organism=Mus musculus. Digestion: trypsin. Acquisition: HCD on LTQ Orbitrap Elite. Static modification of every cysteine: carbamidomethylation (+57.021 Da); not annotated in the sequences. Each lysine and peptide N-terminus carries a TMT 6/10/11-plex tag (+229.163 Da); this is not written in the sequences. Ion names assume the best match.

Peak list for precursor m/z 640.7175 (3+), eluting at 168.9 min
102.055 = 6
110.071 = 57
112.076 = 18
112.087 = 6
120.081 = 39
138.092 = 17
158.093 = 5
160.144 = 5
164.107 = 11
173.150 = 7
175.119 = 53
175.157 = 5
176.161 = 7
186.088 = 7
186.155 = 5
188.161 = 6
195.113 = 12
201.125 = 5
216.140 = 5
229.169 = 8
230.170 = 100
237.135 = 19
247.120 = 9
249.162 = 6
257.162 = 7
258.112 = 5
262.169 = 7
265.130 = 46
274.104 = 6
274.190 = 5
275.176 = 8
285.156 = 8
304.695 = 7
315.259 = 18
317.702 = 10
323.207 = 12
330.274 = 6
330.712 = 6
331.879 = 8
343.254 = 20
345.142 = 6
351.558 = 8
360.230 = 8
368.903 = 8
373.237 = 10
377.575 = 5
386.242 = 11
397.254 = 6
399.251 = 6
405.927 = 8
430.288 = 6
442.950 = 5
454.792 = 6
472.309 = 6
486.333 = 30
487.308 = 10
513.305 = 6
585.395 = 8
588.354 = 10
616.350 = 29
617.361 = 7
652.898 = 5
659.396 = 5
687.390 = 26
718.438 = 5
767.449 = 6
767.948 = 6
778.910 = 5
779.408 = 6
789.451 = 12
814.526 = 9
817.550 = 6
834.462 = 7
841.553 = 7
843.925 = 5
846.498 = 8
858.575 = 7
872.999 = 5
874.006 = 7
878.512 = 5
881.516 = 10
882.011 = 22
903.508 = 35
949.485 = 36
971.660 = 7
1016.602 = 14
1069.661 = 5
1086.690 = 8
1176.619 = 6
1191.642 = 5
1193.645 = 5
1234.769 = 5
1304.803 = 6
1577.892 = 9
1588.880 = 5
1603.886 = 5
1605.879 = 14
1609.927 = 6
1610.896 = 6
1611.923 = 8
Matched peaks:
175.119	y1 +R
274.190	y2 +V
858.575	y5 +NKL
971.660	y6 +I
486.333	y6++
1086.690	y7 +D
1304.803	y9 +AF
652.898	y9++
1577.892	y12 +SGE
789.451	y12++
343.254	b1 +L
430.288	b2 +S
487.308	b3 +G
616.350	b4 +E
687.390	b5 +A
834.462	b6 +F
949.485	b7 +D
1176.619	b9 +IN
767.449	b10++ +K
158.093	y1-NH3
257.162	y2-NH3
841.553	y5-NH3
1069.661	y7-NH3
315.259	a1
588.354	a4
659.396	a5
258.112	int(GEA)
274.104	int(SGE)
345.142	int(SGEA)
585.395	int(INK)
102.055	imm. E
112.087	imm. R-NH3
120.081	imm. F
230.170	intact tag
767.948	b10++ M+1
Sequence: LSGEAFDINKLVR (very strong)
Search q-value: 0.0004
Species: Mus musculus